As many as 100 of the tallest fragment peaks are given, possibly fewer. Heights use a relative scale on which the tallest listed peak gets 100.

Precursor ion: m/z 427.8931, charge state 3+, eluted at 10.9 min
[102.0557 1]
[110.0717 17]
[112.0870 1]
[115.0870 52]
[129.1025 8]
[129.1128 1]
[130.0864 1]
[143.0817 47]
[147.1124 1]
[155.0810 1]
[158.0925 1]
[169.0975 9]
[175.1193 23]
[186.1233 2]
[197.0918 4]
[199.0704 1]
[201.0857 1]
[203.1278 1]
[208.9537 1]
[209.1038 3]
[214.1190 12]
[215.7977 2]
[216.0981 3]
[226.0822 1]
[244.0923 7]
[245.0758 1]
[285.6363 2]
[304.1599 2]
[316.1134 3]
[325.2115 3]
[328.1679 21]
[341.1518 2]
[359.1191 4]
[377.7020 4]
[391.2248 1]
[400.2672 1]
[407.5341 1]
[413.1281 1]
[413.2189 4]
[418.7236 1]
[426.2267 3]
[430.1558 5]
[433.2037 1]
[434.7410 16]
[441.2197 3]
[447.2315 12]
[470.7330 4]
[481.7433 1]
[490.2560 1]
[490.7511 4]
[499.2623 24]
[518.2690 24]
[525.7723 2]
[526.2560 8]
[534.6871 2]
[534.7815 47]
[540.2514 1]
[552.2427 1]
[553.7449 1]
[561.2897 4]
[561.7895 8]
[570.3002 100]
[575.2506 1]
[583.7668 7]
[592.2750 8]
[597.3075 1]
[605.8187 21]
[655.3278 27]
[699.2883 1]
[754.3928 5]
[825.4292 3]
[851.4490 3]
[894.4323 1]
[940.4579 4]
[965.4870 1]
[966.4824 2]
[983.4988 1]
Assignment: AAAAESALRHER (very high, 99%)
Mods: none
Molecular formula: C52H88N20O18
Calculated mass: 1280.6585 Da
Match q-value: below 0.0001
From protein: Uncharacterized protein (FRAAL2859, Q0RLV1)
Position in protein: 49-60
Protein's organism: Frankia alni
Stretches of unproven order: A7-R9
Fragment ions: 102.06 is imm(E); 110.07 is imm(H); 112.09 is imm(R-NH3); 115.09 is a2; 129.11 is imm(R); 143.08 is b2; 158.09 is y1-NH3; 175.12 is y1; 186.12 is a3; 201.09 is int(AE); 214.12 is b3; 304.16 is y2; 391.22 is y6++; 426.23 is y7-NH3++; 434.74 is y7++; 441.22 is y3; 490.26 is y8-H2O++; 490.75 is y8-NH3++; 499.26 is y8++; 525.77 is y9-H2O++; 534.78 is y9++; 561.29 is y10-H2O++; 561.79 is y10-NH3++; 570.30 is y10++; 597.31 is y11-NH3++; 605.82 is y11++; 851.45 is y7-NH3

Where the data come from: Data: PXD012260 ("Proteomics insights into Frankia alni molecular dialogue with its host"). The material is from Frankia alni ACN14a. Sample details: strain: ACN14a. Proteins were cut into peptides with trypsin. Note that the instrument was Q Exactive.